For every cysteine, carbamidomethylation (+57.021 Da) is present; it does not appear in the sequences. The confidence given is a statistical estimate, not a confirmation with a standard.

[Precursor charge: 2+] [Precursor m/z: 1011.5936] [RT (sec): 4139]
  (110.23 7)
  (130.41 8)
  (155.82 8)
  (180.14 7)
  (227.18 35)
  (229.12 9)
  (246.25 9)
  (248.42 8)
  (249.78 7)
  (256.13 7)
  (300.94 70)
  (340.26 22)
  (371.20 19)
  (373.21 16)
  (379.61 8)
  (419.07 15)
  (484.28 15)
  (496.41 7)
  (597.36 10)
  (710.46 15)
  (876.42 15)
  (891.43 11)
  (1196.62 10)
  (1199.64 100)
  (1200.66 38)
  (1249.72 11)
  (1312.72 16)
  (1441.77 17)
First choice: ILLLQELPLITIEDNER (confidence 90%)
Formula: C91H156N22O29
Monoisotopic mass: 2021.1409 Da
Mass error: +15.7 ppm
Cleavages seen: 6 of 16
Protein: HTH merR-type domain-containing protein (CNY62_12250, A0A1D2LW98)
Precursor neutral mass: 2021.173 Da
Order not shown by the fragments: L4-Q5, P8-I10, T11-R17
Assigned peaks: b2 = 227.18, b3 = 340.26, int LQE = 371.20, int LLQE = 484.28, b6 = 710.46, y7 = 876.42, y10 = 1199.64, y11 = 1312.72, y12 = 1441.77

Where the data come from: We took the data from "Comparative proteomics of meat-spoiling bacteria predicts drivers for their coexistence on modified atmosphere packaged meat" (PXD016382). Sample details: material: bacterial cells; medium: meat simulation medium; time: exponential growth phase. Protein digestion was performed with trypsin. Data were collected with HCD fragmentation on Q Exactive HF-X.